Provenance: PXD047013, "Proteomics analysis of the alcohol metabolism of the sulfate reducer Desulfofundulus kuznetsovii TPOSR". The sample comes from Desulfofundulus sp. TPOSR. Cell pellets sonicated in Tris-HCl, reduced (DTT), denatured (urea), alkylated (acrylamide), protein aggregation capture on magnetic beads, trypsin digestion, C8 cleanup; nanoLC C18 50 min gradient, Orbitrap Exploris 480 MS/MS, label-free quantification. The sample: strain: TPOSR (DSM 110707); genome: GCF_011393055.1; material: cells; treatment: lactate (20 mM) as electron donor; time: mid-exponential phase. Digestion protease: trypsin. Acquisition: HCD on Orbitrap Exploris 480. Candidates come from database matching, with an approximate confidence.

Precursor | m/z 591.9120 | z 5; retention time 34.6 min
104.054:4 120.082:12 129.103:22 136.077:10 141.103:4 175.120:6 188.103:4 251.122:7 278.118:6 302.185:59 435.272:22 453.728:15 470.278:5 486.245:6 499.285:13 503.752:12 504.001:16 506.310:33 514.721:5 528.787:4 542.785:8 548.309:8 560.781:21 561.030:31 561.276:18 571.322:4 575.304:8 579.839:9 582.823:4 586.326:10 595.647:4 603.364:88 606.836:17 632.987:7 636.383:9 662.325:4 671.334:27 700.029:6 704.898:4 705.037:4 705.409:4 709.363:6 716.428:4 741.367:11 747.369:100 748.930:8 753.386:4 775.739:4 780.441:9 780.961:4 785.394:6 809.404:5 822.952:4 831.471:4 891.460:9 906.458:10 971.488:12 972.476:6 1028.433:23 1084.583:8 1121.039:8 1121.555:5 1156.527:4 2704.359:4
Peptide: ERAKDELEIKPFTSHDDLDIPAFLR 0.99
PTMs: none; Molecular formula: C132H207N35O42; Theoretical neutral mass: 2954.5138 Da; Mass error: +3.3 ppm; Backbone bonds with an ion: 12 of 24; Precursor neutral mass: 2954.524 Da
Labelled peaks: immonium F at 120.082 | y1 at 175.120 | y5²⁺ at 302.185 | y3 at 435.272 | b8²⁺ at 486.245 | y4 at 506.310 | b9²⁺ at 542.785 | y5-NH3 at 586.326 | y5 at 603.364 | b10²⁺ at 606.836 | b16³⁺ at 632.987 | b17³⁺ at 671.334 | y13-H2O²⁺ at 741.367 | b19³⁺ at 747.369 | y7 at 831.471 | b15²⁺ at 891.460 | b8 at 971.488 | b9 at 1084.583